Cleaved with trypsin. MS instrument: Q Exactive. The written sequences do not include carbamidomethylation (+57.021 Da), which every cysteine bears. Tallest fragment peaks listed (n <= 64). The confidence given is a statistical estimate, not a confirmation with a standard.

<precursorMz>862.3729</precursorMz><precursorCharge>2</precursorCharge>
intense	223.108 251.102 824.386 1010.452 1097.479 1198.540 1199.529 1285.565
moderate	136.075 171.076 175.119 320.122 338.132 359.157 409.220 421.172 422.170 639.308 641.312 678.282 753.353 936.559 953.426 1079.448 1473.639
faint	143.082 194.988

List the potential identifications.
SYSTSTSGEANTESFR
Reliability: firm
Could also be: -

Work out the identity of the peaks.
m/z 136.075: Y immonium
m/z 175.119: y1
m/z 223.108: a2
m/z 251.102: b2
m/z 320.122: b3-18
m/z 338.132: b3
m/z 409.220: y3
m/z 421.172: b4-18
m/z 639.308: y5
m/z 753.353: y6
m/z 824.386: y7
m/z 953.426: y8
m/z 1010.452: y9
m/z 1097.479: y10
m/z 1198.540: y11
m/z 1285.565: y12
m/z 1473.639: y14

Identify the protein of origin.
inorganic diphosphatase (THAPSDRAFT_269348, B8C6T9, Thalassiosira pseudonana), residues 37 to 52.

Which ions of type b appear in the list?
b2 and b3.

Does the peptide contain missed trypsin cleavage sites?
It has none.